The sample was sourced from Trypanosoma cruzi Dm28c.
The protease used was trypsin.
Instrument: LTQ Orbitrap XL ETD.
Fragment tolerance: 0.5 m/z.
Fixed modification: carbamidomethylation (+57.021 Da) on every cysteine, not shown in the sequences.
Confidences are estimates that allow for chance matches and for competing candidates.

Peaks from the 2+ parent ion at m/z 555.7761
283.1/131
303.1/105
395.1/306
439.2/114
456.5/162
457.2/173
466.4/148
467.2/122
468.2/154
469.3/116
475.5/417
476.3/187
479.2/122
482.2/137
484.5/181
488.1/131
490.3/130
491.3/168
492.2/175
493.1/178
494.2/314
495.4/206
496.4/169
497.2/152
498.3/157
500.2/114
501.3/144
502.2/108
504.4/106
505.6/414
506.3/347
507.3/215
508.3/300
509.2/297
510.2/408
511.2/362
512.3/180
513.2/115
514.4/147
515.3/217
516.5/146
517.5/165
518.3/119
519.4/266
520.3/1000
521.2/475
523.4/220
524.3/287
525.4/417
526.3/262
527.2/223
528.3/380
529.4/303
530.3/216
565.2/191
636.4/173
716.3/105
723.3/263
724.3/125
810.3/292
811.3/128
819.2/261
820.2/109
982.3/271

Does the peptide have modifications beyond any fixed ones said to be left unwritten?
Yes, it carries oxidation on M11.

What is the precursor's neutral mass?
The value is 1109.538 Da, the product of (m/z − 1.00728) and 2.

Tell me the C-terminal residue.
Residue: lysine (K).

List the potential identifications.
* AASASSAAVTM[Oxidation]K - very strong, 99%

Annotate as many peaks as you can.
283.1 is b4-H2O | 395.1 is y3 | 457.2 is b6-H2O | 494.2 is y4 | 520.3 is y11^2 | 565.2 is y5 | 636.4 is y6 | 716.3 is b9 | 723.3 is y7 | 724.3 is y7 isotope | 810.3 is y8 | 811.3 is y8 isotope

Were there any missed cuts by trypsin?
No site was missed.

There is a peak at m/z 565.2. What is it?
The peak at m/z 565.2 comes from y5, that is, the last 5 residues (AVTMK), charge 1+.

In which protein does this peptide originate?
Present in the outer mitochondrial membrane proteome 22 (ECC02_006954, A0A7J6Y0X1), residues 516 to 527; it is shared, with other genes numbering 3.